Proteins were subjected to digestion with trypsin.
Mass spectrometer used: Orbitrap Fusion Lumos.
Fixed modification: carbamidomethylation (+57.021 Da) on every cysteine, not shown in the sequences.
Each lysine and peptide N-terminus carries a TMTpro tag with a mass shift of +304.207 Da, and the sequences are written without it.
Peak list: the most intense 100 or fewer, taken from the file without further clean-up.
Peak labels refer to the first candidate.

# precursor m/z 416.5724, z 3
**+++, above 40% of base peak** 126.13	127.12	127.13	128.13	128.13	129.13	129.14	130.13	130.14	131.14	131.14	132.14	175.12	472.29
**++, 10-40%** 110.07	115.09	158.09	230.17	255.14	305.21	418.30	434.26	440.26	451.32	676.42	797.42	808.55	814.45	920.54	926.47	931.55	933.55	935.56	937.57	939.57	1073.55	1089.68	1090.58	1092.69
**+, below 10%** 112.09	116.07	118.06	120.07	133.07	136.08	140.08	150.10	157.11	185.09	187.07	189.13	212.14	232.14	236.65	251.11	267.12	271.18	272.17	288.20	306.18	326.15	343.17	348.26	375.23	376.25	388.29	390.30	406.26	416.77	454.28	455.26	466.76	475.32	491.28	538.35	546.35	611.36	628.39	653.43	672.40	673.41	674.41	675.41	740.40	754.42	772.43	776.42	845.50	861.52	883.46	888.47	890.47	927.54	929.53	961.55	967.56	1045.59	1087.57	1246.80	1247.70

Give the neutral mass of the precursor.
Neutral mass = 3 × (m/z − 1.00728) = 1246.695 Da.

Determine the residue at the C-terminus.
Arginine [R].

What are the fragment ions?
imm. R-NH3 at 112.09 | tag reporter at 126.13 | tag reporter at 127.12 | tag reporter at 127.13 | tag reporter at 128.13 | tag reporter at 128.13 | tag reporter at 129.13 | tag reporter at 129.14 | tag reporter at 130.13 | tag reporter at 130.14 | tag reporter at 131.14 | tag reporter at 131.14 | tag reporter at 132.14 | y1-H2O at 157.11 | y1-NH3 at 158.09 | y1 at 175.12 | y4++ at 236.65 | y2-NH3 at 271.18 | y2 at 288.20 | whole tag at 305.21 | y5-NH3++ at 306.18 | internal GER at 343.17 | y3 at 375.23 | a1 at 406.26 | b1 at 434.26 | y4-H2O at 454.28 | y4-NH3 at 455.26 | y4 at 472.29 | b2 at 491.28 | y5-NH3 at 611.36 | y5 at 628.39 | y6-NH3 at 740.40 | b4 at 776.42 | y7-NH3 at 797.42 | y7 at 814.45 | prec at 1247.70

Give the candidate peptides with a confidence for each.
{"EGERPSLR": "99%"}

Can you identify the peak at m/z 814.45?
That peak, m/z 814.45, is y7: the last 7 residues (GERPSLR), charge 1+.

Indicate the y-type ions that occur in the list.
y1, y2, y3, y4, y5 and y7.

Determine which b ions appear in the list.
b1, b2 and b4.

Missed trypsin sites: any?
No site was missed.